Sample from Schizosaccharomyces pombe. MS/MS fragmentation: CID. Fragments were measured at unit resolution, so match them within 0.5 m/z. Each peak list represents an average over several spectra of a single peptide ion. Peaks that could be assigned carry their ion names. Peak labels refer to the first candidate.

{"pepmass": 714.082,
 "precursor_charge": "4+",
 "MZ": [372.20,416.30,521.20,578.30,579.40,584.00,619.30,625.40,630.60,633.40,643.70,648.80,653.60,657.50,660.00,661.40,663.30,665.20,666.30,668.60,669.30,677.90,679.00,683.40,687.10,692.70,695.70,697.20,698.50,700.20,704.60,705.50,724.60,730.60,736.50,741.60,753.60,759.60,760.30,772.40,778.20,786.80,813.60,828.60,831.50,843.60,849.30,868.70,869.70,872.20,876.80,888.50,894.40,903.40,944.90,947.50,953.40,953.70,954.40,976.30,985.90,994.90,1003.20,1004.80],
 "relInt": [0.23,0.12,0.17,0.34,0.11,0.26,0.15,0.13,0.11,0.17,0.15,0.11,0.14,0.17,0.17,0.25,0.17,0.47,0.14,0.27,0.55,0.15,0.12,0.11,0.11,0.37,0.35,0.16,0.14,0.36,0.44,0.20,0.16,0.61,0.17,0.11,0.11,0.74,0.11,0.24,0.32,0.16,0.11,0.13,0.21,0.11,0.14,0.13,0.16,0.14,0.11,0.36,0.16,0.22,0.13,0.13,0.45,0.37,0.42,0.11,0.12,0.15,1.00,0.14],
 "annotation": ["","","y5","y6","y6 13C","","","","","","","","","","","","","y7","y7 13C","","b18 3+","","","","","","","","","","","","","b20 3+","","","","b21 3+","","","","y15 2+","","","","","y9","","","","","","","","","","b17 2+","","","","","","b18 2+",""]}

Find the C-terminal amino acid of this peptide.
That is lysine (K).

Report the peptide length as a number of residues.
It contains 27 residues.

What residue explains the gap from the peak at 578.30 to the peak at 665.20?
Gap: 86.90 | Match: serine (S) | Residue mass: 87.03

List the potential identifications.
GHTAAVLDTDWNPFHDQVLASGGDDSK
Assignment confidence: 0.99

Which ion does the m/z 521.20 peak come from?
m/z 521.20 is assigned as y5, that is, the last 5 residues (GDDSK), charge 1+.

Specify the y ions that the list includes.
y5, y6, y7, y9 and y15.

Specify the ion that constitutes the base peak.
The m/z 1003.20 peak is b18 2+, meaning the first 18 residues (GHTAAVLDTDWNPFHDQV), charge 2+.

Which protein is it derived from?
Coronin-like protein crn1 (crn1, O13923), residues 79 to 105.